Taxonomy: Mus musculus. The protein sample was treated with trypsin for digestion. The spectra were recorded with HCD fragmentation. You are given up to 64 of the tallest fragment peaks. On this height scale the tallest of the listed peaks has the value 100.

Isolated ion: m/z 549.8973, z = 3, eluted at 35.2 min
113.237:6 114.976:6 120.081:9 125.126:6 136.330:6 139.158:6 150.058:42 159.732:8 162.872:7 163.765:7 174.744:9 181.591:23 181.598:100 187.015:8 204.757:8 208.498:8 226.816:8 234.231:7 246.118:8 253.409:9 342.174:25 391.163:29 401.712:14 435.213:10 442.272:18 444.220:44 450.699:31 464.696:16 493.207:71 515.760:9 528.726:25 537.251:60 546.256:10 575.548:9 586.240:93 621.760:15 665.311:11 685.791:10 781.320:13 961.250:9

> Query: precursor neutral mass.
Subtract 1.00728 from the m/z and multiply the result by 3: 1646.670 Da.

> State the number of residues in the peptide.
Peptide length = 13 residues.

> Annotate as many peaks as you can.
586.24: b8^2 | 493.21: b6^2 | 537.25: b8-H3PO4^2 | 444.22: b6-H3PO4^2 | 150.06: y1 | 391.16: b4^2 | 342.17: b4-H3PO4^2 | 528.73: b7^2 | 442.27: b1 | 464.70: b5^2 | 621.76: b9^2 | 781.32: b4 | 665.31: b11-H3PO4^2 | 685.79: b10^2 | 120.08: imm. F

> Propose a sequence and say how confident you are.
[TMTpro]-HS[Phospho]GDFGADAQGAM
Match confidence: almost certain, 99%
Runners-up: n/a

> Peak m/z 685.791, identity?
m/z 685.791 is labelled b10^2, which refers to the first 10 residues (HSGDFGADAQ), charge 2+.

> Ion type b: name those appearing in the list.
b1, b4, b5, b6, b7, b8, b9 and b10.

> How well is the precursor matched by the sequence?
m/z (calc) = 549.8980; error = -1.2 ppm.

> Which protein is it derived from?
Myoglobin (Mb, P04247), residues 120 to 132.